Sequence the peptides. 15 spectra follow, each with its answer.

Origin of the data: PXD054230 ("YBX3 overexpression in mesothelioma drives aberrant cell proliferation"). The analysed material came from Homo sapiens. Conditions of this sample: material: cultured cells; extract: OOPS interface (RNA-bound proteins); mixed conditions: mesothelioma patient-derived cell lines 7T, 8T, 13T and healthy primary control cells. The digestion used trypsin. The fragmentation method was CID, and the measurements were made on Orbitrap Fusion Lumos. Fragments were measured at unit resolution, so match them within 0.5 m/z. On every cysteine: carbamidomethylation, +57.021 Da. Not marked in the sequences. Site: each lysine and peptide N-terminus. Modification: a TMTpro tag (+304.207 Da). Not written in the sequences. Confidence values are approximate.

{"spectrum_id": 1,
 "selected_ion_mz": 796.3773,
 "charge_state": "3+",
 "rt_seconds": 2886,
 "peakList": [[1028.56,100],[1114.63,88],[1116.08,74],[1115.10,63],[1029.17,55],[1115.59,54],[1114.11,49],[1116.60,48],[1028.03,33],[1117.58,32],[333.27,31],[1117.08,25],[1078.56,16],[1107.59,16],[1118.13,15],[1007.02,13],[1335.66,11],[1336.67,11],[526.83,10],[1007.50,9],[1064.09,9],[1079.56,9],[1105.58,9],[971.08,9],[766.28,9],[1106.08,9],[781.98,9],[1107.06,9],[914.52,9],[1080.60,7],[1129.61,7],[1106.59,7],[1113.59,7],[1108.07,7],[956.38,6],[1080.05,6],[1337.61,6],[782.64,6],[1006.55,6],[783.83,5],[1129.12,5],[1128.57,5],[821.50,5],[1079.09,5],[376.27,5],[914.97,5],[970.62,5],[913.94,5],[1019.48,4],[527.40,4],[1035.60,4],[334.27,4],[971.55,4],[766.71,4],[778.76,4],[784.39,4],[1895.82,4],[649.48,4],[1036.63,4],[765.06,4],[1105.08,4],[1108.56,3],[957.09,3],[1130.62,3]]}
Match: ATATSCRPCPCPYIDASR
Estimated confidence: 90%
Mods: only the fixed ones | Formula: C92[13C]7H160N28[15N]2O32S3 | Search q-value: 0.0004 | Organism: Homo sapiens | Residues whose order the peaks leave open: A3-T4, S5-R7, P8-C9, P10-C11, P12-Y13, A16-R18
Marked peaks:
  333.27 y3
  821.50 y7
  1078.56 y9
  1335.66 y11
  956.38 y16²⁺
  1006.55 y17²⁺
  376.27 b1
  649.48 b4
  526.83 b7²⁺
  913.94 b13²⁺
  970.62 b14²⁺
  1028.03 b15²⁺
  1035.60 b7-NH3
  1036.63 b7-NH3 iso1
  1336.67 y11 iso1

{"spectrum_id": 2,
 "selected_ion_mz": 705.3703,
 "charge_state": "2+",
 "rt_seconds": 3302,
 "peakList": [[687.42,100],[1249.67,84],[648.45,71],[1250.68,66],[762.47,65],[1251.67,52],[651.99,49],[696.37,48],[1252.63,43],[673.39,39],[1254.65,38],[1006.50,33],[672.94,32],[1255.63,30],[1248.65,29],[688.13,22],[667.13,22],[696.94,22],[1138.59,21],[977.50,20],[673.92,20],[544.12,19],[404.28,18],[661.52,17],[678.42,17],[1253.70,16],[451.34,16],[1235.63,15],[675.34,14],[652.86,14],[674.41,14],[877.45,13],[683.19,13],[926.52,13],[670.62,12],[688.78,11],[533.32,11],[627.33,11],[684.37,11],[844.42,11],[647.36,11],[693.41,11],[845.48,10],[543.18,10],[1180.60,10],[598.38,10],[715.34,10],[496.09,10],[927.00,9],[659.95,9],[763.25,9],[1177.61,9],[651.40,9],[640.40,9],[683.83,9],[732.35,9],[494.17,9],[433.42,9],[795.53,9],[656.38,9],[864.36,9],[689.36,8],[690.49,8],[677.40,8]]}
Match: VEDFTQNPR
Estimated confidence: 99%
Mods: only the fixed ones | Formula: C55[13C]7H97N15[15N]2O20 | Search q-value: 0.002 | Organism: Homo sapiens | Residues whose order the peaks leave open: T5-N7
Marked peaks:
  762.47 y6
  877.45 y7
  1006.50 y8
  404.28 b1
  533.32 b2
  648.45 b3
  795.53 b4
  1138.59 b7
  1235.63 b8
  598.38 y5-NH3
  696.37 precursor-H2O²⁺

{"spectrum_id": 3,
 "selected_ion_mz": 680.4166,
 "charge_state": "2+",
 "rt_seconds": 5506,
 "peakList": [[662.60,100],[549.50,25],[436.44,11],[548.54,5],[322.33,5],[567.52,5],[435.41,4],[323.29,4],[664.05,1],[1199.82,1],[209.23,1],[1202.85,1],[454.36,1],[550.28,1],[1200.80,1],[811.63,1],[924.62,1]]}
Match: MLGGVFK
Estimated confidence: 90%
Mods: only the fixed ones | Formula: C51[13C]14H108N10[15N]4O14S | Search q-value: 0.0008 | Organism: Homo sapiens | Residues whose order the peaks leave open: G3-K7
Marked peaks:
  436.44 b1
  549.50 b2

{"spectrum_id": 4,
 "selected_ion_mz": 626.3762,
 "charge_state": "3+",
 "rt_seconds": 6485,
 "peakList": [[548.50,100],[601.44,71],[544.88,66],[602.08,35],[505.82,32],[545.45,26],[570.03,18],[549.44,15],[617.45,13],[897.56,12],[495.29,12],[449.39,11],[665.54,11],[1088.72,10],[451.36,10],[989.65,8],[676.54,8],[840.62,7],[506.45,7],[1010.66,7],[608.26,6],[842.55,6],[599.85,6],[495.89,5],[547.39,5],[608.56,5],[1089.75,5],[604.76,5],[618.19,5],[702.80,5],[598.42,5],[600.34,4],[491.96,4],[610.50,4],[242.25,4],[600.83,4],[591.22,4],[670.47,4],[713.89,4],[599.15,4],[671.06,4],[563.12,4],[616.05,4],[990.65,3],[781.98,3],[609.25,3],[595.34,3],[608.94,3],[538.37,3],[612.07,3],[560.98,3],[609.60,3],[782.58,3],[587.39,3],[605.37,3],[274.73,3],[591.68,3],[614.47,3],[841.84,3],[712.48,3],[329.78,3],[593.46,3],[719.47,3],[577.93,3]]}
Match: GIGYFFVLQPK
Estimated confidence: 99%
Mods: only the fixed ones | Formula: C80[13C]14H143N15[15N]4O20 | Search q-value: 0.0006 | Organism: Homo sapiens | Residues whose order the peaks leave open: G1-F5
Marked peaks:
  451.36 y1
  548.50 y2
  676.54 y3
  842.55 b5
  989.65 b6
  495.29 b6²⁺
  1088.72 b7
  544.88 b7²⁺
  601.44 b8²⁺
  665.54 b9²⁺
  549.44 y2 iso1
  990.65 b6 iso1
  1089.75 b7 iso1

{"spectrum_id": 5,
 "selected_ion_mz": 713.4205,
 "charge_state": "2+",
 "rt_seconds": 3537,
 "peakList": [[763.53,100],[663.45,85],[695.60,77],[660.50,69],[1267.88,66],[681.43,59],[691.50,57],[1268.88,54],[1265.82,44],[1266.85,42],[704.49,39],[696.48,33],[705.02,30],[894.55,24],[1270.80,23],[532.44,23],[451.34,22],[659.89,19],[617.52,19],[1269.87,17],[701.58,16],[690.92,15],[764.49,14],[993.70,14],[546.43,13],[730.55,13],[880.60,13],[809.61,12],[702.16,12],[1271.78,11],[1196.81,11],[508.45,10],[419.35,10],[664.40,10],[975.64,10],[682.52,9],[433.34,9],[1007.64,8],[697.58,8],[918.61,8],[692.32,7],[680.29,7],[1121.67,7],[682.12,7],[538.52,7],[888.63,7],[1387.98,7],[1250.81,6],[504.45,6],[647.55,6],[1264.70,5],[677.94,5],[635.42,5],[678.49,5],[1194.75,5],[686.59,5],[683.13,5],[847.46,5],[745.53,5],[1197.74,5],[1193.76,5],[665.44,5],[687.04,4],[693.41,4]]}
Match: NLMPSAGK
Estimated confidence: 99%
Mods: only the fixed ones | Formula: C50[13C]14H110N12[15N]4O17S | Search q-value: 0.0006 | Organism: Homo sapiens | Residues whose order the peaks leave open: P4-S5
Marked peaks:
  451.34 y1
  508.45 y2
  763.53 y5
  894.55 y6
  1007.64 y7
  419.35 b1
  532.44 b2
  663.45 b3
  847.46 b5
  918.61 b6
  975.64 b7
  433.34 y1-H2O
  745.53 y5-H2O
  504.45 a2
  635.42 a3
  704.49 precursor-H2O²⁺
  664.40 b3 iso1
  764.49 y5 iso1

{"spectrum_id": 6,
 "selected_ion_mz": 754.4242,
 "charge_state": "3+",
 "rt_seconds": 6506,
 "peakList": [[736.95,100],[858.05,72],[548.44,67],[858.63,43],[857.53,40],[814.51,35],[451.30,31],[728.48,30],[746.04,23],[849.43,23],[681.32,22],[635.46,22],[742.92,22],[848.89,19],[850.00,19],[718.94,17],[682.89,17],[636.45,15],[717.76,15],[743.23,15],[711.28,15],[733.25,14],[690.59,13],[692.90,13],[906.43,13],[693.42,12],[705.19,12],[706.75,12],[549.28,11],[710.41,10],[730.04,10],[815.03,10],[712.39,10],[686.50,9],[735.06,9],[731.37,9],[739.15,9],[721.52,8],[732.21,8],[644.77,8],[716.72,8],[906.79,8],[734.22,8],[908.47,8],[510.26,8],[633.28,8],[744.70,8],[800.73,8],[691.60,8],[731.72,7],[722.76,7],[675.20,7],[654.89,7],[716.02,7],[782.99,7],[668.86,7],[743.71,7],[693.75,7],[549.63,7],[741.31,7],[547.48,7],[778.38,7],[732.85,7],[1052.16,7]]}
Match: ELSFVLDYINQSPK
Estimated confidence: 95%
Mods: only the fixed ones | Formula: C92[13C]14H167N19[15N]4O30 | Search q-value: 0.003 | Organism: Homo sapiens | Residues whose order the peaks leave open: E1-L2, S3-I9, N10-Q11
Marked peaks:
  451.30 y1
  548.44 y2
  635.46 y3
  547.48 b2
  692.90 b9²⁺
  857.53 b12²⁺
  549.28 y2 iso1

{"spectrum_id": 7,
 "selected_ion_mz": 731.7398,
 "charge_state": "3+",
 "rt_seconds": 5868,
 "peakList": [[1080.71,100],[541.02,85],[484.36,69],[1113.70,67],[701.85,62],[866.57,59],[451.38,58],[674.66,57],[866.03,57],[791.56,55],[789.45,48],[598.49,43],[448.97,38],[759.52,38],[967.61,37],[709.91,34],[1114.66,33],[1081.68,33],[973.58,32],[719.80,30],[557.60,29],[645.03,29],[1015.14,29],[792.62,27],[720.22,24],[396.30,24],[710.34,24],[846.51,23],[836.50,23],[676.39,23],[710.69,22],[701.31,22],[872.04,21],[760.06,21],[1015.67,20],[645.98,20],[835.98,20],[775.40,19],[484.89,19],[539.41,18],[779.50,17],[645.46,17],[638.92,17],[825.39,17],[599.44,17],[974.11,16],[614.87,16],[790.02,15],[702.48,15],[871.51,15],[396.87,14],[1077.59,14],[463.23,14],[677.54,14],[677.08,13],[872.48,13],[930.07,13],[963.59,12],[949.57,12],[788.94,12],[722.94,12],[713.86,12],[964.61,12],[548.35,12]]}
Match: IYSVEALPVAAVNVQSTQ
Estimated confidence: 90%
Mods: only the fixed ones | Formula: C92[13C]7H162N22[15N]2O31 | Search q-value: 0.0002 | Organism: Homo sapiens | Residues whose order the peaks leave open: I1-A6, P8-V9, N13-V14, T17-Q18
Marked peaks:
  463.23 y4
  676.39 y6
  775.40 y7
  846.51 y8
  1113.70 y11
  967.61 b6
  1080.71 b7
  638.92 b9²⁺
  674.66 b10²⁺
  709.91 b11²⁺
  759.52 b12²⁺
  866.03 b14²⁺
  930.07 b15²⁺
  973.58 b16²⁺
  949.57 b6-H2O
  1081.68 b7 iso1
  1114.66 y11 iso1

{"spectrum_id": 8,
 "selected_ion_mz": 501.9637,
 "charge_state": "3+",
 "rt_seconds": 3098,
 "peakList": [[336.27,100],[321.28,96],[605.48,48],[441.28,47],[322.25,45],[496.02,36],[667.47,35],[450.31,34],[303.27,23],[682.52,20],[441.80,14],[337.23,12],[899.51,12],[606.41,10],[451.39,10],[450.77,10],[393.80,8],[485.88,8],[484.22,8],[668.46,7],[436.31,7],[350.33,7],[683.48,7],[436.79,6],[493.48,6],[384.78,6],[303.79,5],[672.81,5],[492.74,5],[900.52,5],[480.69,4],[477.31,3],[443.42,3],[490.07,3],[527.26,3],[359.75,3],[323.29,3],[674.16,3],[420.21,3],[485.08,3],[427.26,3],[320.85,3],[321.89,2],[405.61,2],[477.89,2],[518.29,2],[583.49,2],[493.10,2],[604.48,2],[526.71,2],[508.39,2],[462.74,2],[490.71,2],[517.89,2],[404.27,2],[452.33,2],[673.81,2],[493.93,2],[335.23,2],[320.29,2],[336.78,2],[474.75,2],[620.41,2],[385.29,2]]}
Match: QHESIPGK
Estimated confidence: 95%
Mods: only the fixed ones | Formula: C54[13C]14H112N14[15N]4O19 | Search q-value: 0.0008 | Organism: Homo sapiens | Residues whose order the peaks leave open: Q1-S4, G7-K8
Marked peaks:
  508.39 y2
  605.48 y3
  303.27 y3²⁺
  359.75 y4²⁺
  393.80 b4²⁺
  899.51 b5
  450.31 b5²⁺
  682.52 b3-NH3
  441.28 b5-H2O²⁺
  496.02 precursor-H2O³⁺
  606.41 y3 iso1
  683.48 b3-NH3 iso1
  900.52 b5 iso1

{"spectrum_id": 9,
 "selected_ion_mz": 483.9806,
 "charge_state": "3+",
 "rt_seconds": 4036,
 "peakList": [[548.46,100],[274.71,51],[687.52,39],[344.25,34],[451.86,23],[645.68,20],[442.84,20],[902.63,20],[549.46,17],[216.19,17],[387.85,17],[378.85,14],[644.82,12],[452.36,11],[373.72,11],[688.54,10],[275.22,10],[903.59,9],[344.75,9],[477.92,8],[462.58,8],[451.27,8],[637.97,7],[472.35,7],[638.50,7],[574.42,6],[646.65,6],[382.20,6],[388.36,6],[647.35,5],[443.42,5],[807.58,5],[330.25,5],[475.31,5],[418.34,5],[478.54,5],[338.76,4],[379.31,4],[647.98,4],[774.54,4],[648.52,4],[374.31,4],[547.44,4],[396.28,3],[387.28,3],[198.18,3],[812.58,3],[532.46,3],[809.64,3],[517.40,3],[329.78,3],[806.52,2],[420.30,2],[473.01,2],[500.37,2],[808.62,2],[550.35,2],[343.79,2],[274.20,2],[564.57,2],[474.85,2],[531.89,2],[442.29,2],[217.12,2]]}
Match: LVGISQPK
Estimated confidence: 99%
Mods: only the fixed ones | Formula: C54[13C]14H118N12[15N]4O17 | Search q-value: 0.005 | Organism: Homo sapiens | Residues whose order the peaks leave open: none
Marked peaks:
  451.27 y1
  548.46 y2
  274.71 y2²⁺
  418.34 b1
  517.40 b2
  574.42 b3
  687.52 b4
  344.25 b4²⁺
  774.54 b5
  387.85 b5²⁺
  902.63 b6
  451.86 b6²⁺
  378.85 b5-H2O²⁺
  442.84 b6-H2O²⁺
  549.46 y2 iso1
  688.54 b4 iso1
  903.59 b6 iso1

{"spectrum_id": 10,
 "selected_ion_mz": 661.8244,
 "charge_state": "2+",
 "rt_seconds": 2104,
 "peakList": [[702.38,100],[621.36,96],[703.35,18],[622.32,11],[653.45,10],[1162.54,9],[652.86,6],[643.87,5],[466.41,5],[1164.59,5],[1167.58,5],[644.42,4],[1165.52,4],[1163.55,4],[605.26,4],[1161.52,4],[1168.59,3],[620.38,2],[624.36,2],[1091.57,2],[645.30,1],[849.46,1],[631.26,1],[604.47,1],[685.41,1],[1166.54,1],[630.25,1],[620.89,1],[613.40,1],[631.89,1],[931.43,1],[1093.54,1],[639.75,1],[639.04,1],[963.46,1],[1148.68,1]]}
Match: SNDPMNQGR
Estimated confidence: 99%
Mods: only the fixed ones | Formula: C46[13C]7H88N16[15N]2O19S | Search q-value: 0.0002 | Organism: Homo sapiens | Residues whose order the peaks leave open: N2-D3, G8-R9
Marked peaks:
  605.26 y5
  702.38 y6
  466.41 y8²⁺
  621.36 b3
  849.46 b5
  963.46 b6
  1091.57 b7
  652.86 precursor-H2O²⁺
  622.32 b3 iso1
  703.35 y6 iso1

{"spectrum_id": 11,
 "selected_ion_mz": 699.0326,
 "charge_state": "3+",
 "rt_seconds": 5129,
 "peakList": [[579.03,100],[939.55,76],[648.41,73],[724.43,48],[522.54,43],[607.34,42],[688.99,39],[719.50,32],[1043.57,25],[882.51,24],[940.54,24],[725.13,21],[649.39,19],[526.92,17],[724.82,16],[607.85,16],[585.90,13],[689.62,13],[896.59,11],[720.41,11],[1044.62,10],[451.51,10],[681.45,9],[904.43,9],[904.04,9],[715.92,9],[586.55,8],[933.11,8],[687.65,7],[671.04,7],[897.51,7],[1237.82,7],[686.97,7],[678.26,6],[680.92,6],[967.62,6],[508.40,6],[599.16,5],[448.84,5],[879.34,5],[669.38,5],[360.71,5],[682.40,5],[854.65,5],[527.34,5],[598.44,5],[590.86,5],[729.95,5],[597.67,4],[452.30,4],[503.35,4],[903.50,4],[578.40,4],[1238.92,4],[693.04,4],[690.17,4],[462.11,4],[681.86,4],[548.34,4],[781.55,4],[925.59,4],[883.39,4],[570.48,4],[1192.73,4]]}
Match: YLNSGGFIGYAPYVNR
Estimated confidence: 90%
Mods: only the fixed ones | Formula: C92[13C]7H144N22[15N]2O26 | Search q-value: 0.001 | Organism: Homo sapiens | Residues whose order the peaks leave open: Y1-G6, P12-Y13, N15-R16
Marked peaks:
  648.41 y5
  719.50 y6
  882.51 y7
  939.55 y8
  526.92 y9²⁺
  896.59 b6
  1043.57 b7
  522.54 b7²⁺
  579.03 b8²⁺
  607.34 b9²⁺
  688.99 b10²⁺
  724.43 b11²⁺
  854.65 b13²⁺
  904.43 b14²⁺
  598.44 b9-H2O²⁺
  649.39 y5 iso1
  720.41 y6 iso1
  883.39 y7 iso1
  897.51 b6 iso1
  940.54 y8 iso1
  1044.62 b7 iso1

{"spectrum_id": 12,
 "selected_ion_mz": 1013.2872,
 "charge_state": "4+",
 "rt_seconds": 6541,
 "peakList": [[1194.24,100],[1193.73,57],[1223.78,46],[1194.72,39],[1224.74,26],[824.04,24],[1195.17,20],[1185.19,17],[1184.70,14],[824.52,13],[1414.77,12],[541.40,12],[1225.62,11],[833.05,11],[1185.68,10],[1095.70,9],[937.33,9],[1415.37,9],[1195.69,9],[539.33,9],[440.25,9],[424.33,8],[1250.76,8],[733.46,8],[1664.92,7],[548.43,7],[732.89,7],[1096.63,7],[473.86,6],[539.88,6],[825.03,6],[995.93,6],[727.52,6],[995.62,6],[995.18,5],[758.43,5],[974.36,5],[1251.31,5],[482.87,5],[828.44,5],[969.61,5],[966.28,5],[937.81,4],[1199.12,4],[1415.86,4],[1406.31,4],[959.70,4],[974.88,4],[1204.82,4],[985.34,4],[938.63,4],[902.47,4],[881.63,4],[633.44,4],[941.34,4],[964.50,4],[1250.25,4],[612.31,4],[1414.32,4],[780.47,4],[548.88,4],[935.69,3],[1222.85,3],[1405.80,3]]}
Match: ATGVFTTLQPGSSIPPYNTEVTETTIVITWTPAPR
Estimated confidence: 90%
Mods: only the fixed ones | Formula: C178[13C]7H290N42[15N]2O57 | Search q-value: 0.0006 | Organism: Homo sapiens | Residues whose order the peaks leave open: A1-V4, T7-L8, P10-S13, P15-I28, P32-R35
Marked peaks:
  440.25 y4
  541.40 y5
  727.52 y6
  828.44 y7
  1193.73 y21²⁺
  1250.25 y22²⁺
  1414.32 y26²⁺
  633.44 b4
  780.47 b5
  881.63 b6
  1095.70 b8
  1223.78 b9
  1664.92 b14
  833.05 b14²⁺
  1184.70 y21-H2O²⁺
  964.50 b7-H2O
  1224.74 b9 iso1

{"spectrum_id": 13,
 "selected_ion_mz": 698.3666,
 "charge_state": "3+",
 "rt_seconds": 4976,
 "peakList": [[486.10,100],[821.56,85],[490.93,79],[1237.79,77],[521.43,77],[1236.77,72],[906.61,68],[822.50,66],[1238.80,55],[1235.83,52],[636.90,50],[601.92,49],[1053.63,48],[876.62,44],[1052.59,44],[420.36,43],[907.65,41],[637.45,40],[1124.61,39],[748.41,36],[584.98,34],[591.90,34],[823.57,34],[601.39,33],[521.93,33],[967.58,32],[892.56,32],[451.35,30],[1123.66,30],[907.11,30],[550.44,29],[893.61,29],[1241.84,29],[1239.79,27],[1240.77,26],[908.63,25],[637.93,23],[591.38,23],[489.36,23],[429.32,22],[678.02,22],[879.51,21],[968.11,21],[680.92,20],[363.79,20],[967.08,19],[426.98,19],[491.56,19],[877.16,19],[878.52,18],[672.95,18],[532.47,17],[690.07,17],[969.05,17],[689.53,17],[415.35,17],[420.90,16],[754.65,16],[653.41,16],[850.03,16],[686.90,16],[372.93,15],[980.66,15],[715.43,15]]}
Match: AHGSSILACAPLYSWR
Estimated confidence: 90%
Mods: only the fixed ones | Formula: C88[13C]7H146N24[15N]2O25S | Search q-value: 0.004 | Organism: Homo sapiens | Residues whose order the peaks leave open: A1-S5, P11-R16
Marked peaks:
  821.56 y6
  892.56 y7
  1052.59 y8
  1123.66 y9
  1236.77 y10
  372.93 b5²⁺
  429.32 b6²⁺
  486.10 b7²⁺
  521.43 b8²⁺
  601.39 b9²⁺
  636.90 b10²⁺

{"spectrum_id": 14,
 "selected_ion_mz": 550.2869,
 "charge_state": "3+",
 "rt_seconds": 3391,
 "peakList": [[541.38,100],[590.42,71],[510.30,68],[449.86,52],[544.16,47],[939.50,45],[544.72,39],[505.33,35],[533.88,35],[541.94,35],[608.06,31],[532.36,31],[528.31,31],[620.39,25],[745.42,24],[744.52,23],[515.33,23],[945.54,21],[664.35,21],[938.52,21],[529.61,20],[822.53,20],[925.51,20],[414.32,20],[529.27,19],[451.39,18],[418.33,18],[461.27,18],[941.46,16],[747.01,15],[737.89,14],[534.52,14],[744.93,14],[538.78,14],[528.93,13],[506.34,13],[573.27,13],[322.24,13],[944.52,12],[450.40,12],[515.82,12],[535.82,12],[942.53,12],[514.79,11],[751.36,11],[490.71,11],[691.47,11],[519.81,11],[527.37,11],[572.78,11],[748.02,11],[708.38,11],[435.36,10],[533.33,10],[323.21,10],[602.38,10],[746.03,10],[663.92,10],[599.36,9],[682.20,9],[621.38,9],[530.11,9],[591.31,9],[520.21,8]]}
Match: AEPPQAMNALM(ox)R
Estimated confidence: 90%
Mods: oxidation on M11 | Formula: C63[13C]7H118N18[15N]2O21S2 | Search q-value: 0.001 | Organism: Homo sapiens | Residues whose order the peaks leave open: A1-E2, P3-Q5, N8-A9
Marked peaks:
  322.24 y2
  435.36 y3
  620.39 y5
  751.36 y6
  822.53 y7
  505.33 b2
  449.86 b6²⁺
  608.06 b9²⁺
  664.35 b10²⁺
  737.89 b11²⁺
  572.78 y10²⁺ or b8²⁺
  602.38 b3 or y5-H2O
  544.72 precursor-H2O³⁺
  621.38 y5 iso1

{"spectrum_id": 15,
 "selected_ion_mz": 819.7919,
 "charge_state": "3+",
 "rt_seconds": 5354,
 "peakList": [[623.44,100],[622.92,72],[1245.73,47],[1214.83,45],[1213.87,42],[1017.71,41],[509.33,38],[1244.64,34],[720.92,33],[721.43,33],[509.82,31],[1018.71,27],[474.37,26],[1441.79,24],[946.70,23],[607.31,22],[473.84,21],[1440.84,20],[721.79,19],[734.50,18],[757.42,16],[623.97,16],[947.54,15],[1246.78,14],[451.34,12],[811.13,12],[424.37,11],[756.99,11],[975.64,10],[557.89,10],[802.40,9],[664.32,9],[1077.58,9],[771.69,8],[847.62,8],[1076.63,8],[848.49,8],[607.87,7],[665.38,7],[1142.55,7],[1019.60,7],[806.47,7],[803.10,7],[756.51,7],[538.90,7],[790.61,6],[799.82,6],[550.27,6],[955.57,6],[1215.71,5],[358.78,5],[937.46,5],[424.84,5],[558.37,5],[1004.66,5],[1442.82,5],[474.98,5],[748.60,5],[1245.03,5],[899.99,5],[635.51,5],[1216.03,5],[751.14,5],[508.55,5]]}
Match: AVSTALVAPVPAPDNTVFEVR
Estimated confidence: 90%
Mods: only the fixed ones | Formula: C105[13C]7H182N26[15N]2O33 | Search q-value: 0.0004 | Organism: Homo sapiens | Residues whose order the peaks leave open: A1-A5, P11-A12, P13-V17, F18-R21
Marked peaks:
  550.27 y4
  1076.63 y9
  538.90 y9²⁺
  1244.64 y11
  622.92 y11²⁺
  1440.84 y13
  720.92 y13²⁺
  756.51 y14²⁺
  734.50 b5
  847.62 b6
  946.70 b7
  473.84 b7²⁺
  1017.71 b8
  557.89 b9²⁺
  1213.87 b10
  607.31 b10²⁺
  635.51 a4
  947.54 b7 iso1
  1018.71 b8 iso1